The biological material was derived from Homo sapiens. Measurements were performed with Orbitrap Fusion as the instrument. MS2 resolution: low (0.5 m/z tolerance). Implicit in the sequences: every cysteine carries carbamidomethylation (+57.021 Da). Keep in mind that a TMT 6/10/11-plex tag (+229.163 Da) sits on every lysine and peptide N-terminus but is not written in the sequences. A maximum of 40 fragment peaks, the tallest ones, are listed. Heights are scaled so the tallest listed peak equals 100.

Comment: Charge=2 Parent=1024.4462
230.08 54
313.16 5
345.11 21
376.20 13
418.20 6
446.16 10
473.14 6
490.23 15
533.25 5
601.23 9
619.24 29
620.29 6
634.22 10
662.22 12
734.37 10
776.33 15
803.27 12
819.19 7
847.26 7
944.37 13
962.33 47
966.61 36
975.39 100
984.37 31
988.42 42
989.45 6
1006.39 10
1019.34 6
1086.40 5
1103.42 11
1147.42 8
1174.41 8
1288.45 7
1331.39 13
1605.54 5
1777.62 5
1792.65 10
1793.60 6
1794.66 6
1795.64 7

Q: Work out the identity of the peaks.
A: 345.11 is b1, 376.20 is y1, 418.20 is a2, 446.16 is b2, 473.14 is y2-17, 490.23 is y2, 533.25 is b3, 601.23 is y3-18 or y8^2, 619.24 is y3, 620.29 is y3 isotope, 634.22 is a4, 662.22 is b4, 734.37 is y4, 776.33 is b5, 803.27 is y5-98 or y13-98^2, 819.19 is a6, 847.26 is b6, 944.37 is b7-18, 962.33 is b7, 975.39 is p-98^2, 988.42 is y7-98, 989.45 is y7-98 isotope, 1019.34 is b8, 1086.40 is y7, 1103.42 is y8-98, 1147.42 is b9, 1174.41 is y9-98, 1288.45 is y10-98, 1331.39 is b11-98, 1605.54 is y13-98

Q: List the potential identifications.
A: DTSENADGQS[+79.9663]DENK (prob. 99%)